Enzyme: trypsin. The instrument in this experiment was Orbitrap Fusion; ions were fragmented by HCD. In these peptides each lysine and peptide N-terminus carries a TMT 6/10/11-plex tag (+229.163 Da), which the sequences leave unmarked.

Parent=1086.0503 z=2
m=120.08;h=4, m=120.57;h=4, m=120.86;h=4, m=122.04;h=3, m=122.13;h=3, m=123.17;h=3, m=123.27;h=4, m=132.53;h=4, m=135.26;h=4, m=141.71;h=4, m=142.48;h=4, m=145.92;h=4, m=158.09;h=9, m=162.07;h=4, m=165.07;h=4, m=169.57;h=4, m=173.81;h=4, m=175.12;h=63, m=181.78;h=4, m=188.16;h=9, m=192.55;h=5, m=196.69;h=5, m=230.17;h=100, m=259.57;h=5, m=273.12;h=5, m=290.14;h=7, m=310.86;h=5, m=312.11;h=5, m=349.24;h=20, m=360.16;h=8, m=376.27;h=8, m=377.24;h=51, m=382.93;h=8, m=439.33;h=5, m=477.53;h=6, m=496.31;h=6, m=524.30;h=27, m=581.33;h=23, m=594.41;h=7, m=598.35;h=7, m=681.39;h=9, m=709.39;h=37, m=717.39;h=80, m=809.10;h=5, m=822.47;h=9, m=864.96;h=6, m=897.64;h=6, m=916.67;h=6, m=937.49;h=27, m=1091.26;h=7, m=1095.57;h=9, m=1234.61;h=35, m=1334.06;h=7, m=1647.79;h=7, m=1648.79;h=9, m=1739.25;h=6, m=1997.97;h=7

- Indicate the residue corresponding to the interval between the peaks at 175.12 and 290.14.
  Between the peaks lies a gap of 115.02, matching aspartate (D), for which the residue mass is 115.03.

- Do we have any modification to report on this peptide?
  The answer is no.

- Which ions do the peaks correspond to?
  y1	175.12
y2	290.14
y6	717.39
y11	1234.61
y15	1647.79
b1	377.24
b2	524.30
b3	581.33
b4	709.39
b5	822.47
b6	937.49
b8	1095.57
y1-NH3	158.09
y2-NH3	273.12
a1	349.24
a2	496.31
a4	681.39
internal IMD	360.16
immonium F	120.08
cleaved tag	230.17
y15 isotope	1648.79

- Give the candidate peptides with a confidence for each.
  FFGQIDGTIMDSLVQDR - very high

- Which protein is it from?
  Stolid, isoform H (stol, X2J9Z3), residues 980 to 996.

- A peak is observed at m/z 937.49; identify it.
  The ion b6 gives the peak at m/z 937.49; it corresponds to the first 6 residues (FFGQID), charge 1+.

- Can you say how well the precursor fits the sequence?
  The expected m/z is 1086.0538, making the error -3.3 ppm.